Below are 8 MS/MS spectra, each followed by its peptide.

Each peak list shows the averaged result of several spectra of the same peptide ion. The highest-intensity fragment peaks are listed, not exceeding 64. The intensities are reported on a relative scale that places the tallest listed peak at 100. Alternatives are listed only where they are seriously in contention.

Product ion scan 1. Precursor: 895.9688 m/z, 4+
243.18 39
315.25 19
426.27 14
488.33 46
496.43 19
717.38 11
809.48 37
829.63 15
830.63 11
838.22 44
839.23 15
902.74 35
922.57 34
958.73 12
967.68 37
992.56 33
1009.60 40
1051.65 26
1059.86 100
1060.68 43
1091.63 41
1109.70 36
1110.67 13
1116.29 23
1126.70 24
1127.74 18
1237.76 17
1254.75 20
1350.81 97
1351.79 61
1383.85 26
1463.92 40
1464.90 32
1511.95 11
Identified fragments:
y10+ 1126.70
y11+ 1254.75
y12+ 1383.85
y13+ 1511.95
y14++ 838.22
y15++ 902.74
y18++ 1059.86
y19++ 1116.29
y25+++ 958.73
b8+ 809.48
b9+ 922.57
b10+ 1009.60
b13+ 1350.81
b14+ 1463.92
y2-H2O+ 243.18
y10-NH3+ 1109.70
b10-H2O++ 496.43
y10-NH3+ isotope 1110.67
y10+ isotope 1127.74
b13+ isotope 1351.79
b14+ isotope 1464.90
Rank 1: SIVVGDHTLSVLEIWGAEYQEQDALLVKPENK
Reliability: 90%
Not ruled out: none in contention

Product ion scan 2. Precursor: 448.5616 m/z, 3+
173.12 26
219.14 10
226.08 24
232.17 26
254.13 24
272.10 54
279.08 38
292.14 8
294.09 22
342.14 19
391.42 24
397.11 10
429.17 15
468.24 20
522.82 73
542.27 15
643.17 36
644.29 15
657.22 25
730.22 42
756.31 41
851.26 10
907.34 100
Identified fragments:
y2+ 232.17
y9+ 907.34
y10++ 522.82
b4++ 219.14
b7+ 756.31
a3+ 272.10
Rank 1: VLSHGFDADLGGR
Reliability: 90%
Not ruled out: none in contention

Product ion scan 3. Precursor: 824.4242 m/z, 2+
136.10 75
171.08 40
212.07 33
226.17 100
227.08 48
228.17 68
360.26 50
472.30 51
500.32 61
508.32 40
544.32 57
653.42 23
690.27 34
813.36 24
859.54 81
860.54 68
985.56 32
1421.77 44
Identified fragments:
y3+ 360.26
y5+ 544.32
y8+ 859.54
y12++ 653.42
b2+ 228.17
b4+ 472.30
Rank 1: VKDEEGMPAFALVNK
Reliability: 90%
Not ruled out: none in contention

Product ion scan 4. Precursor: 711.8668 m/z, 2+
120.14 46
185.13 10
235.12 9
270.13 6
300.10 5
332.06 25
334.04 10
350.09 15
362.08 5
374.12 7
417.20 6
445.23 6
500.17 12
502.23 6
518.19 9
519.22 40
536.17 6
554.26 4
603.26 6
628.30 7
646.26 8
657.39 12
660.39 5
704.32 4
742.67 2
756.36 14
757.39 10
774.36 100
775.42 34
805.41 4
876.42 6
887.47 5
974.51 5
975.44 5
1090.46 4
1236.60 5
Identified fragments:
y4+ 519.22
y7+ 774.36
y8+ 887.47
y9+ 974.51
y11+ 1236.60
b3+ 334.04
b5+ 536.17
y4-NH3+ 502.23
y5-NH3+ 603.26
y6-NH3+ 660.39
y7-H2O+ 756.36
b5-H2O+ 518.19
a9+ 876.42
imm. F 120.14
y7+ isotope 775.42
Rank 1: SVFDSIPGTPFQK
Reliability: 99%
Not ruled out: none in contention

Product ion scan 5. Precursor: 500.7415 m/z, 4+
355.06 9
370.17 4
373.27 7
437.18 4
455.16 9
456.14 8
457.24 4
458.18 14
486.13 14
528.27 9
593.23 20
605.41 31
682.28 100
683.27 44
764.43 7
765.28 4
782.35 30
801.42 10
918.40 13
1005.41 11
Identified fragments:
y6+ 682.28
y8+ 918.40
y9+ 1005.41
y11++ 605.41
b4-H2O+ 455.16
y6+ isotope 683.27
Rank 1: TNKENFGGFSHVMFATGR
Reliability: 90%
Not ruled out: none in contention

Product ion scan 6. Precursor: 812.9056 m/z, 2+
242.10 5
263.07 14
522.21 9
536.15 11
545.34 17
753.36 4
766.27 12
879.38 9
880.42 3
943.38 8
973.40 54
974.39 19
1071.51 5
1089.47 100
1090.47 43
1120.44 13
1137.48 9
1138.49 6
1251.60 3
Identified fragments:
y4+ 522.21
y6+ 766.27
y7+ 879.38
y9+ 1089.47
y9++ 545.34
b4+ 536.15
y9-H2O+ 1071.51
y7+ isotope 880.42
y9+ isotope 1090.47
Rank 1: SYWVPLIEDSC(cam)KK
Reliability: 90%
Not ruled out: none in contention

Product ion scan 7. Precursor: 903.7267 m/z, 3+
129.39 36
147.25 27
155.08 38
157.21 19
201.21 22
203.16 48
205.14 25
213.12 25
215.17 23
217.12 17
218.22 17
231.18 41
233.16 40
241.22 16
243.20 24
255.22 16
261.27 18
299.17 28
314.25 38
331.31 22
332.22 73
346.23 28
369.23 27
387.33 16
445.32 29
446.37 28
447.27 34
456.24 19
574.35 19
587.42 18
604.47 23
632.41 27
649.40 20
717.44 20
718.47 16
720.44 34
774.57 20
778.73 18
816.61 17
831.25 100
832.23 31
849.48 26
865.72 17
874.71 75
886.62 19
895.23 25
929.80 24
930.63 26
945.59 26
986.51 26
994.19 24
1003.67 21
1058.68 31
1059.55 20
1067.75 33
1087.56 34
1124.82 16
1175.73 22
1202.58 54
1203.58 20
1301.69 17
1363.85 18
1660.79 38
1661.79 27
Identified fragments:
y1+ 147.25
y2+ 261.27
y4+ 447.27
y6+ 649.40
y7+ 720.44
y8+ 849.48
y9+ 986.51
y10+ 1087.56
y11+ 1202.58
y12+ 1301.69
y15+ 1660.79
y15++ 831.25
y16++ 874.71
y19++ 1067.75
b2+ 231.18
y2-H2O+ 243.20
y6-NH3+ 632.41
y18-H2O++ 994.19
y19-H2O++ 1058.68
b2-H2O+ 213.12
b4-H2O+ 445.32
a2+ 203.16
y3-H2O+ or b3-H2O+ 314.25
y3+ or b3+ 332.22
y11+ isotope 1203.58
y15+ isotope 1661.79
Rank 1: VMTMLEEQSPDFVDTHEASDDANK
Reliability: 99%
Not ruled out: none in contention

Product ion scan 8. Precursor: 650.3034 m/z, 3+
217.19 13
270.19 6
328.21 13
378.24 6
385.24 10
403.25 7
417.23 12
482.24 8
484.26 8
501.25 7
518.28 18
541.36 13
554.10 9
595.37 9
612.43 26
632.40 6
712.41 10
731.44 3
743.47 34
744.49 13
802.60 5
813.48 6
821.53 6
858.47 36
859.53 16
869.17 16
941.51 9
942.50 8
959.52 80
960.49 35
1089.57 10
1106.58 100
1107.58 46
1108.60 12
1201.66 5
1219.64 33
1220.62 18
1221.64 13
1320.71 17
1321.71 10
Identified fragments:
y4+ 541.36
y5+ 612.43
y6+ 743.47
y7+ 858.47
y8+ 959.52
y9+ 1106.58
y9++ 554.10
y10+ 1219.64
y11+ 1320.71
y12+++ 484.26
y15++ 869.17
b3+ 328.21
b4+ 385.24
y8-H2O+ 941.51
y9-NH3+ 1089.57
y10-H2O+ 1201.66
y14-H2O++ 802.60
b5-H2O+ 482.24
b7-H2O+ 712.41
y6+ isotope 744.49
y7+ isotope 859.53
y8+ isotope 960.49
y9+ isotope 1107.58
y10+ isotope 1220.62
y11+ isotope 1321.71
Rank 1: VLDGDETLFTDMAQEHK
Reliability: 99%
Not ruled out: none in contention

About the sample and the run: The specimen is from Zea mays. Fragmented by HCD. Fragment m/z values are accurate only to about 0.5.